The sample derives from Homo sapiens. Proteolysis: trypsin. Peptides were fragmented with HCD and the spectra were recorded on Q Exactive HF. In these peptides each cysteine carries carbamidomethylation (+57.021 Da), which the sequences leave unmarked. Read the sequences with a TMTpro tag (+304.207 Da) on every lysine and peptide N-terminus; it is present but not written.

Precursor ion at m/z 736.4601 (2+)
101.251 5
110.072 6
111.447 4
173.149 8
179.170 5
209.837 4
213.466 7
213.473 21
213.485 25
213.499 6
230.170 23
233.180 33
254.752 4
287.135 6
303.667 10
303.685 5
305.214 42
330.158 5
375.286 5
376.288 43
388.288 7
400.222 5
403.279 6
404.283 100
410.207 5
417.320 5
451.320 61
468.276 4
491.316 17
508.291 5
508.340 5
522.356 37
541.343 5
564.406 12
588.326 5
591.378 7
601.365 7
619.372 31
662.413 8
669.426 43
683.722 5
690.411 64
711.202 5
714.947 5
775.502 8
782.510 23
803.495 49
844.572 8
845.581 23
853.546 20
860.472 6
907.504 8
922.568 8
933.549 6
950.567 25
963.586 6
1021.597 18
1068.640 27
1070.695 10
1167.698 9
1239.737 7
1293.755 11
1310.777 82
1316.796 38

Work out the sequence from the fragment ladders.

A neutral mass of 1470.906 Da follows from the precursor at m/z 736.4601 with charge 2+.

The y series goes from the C-terminus, and its starting value is water plus a proton (19.018):
y1 451.320: +432.302 = K(+304.21)
y2 522.356: +71.036 = A
y3 669.426: +147.070 = F
y4 782.510: +113.084 = L/I
y5 853.546: +71.036 = A
y7 1068.640: +215.094 = a gap, perhaps N + T, or Q + S
Remaining mass between the last y ion and MH+: 403.27 = V with the terminal +304.21

Starting from a proton (1.007), the b series reads from the N-terminus:
b1 404.283: +403.276 = V with the terminal +304.21
b2 491.316: +87.033 = S
b3 619.372: +128.056 = Q
b4 690.411: +71.039 = A
b5 803.495: +113.084 = L/I
b6 950.567: +147.072 = F
b7 1021.597: +71.030 = A
Last b ion to whole peptide (MH+, less water): 432.31 = K(+304.21)

The peptide that matches is VSQALFAK, with a calculated mass of 1470.906 Da. Telling L from I takes more than these masses.

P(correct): 99%
Fragment matches: 287.135 = internal SQA | 305.214 = tag ion | 376.288 = a1 | 400.222 = internal SQAL | 404.283 = b1 | 451.320 = y1 | 491.316 = b2 | 522.356 = y2 | 591.378 = a3 | 601.365 = b3-18 | 619.372 = b3 | 662.413 = a4 | 669.426 = y3 | 690.411 = b4 | 775.502 = a5 | 782.510 = y4 | 803.495 = b5 | 853.546 = y5 | 922.568 = a6 | 950.567 = b6 | 1021.597 = b7 | 1068.640 = y7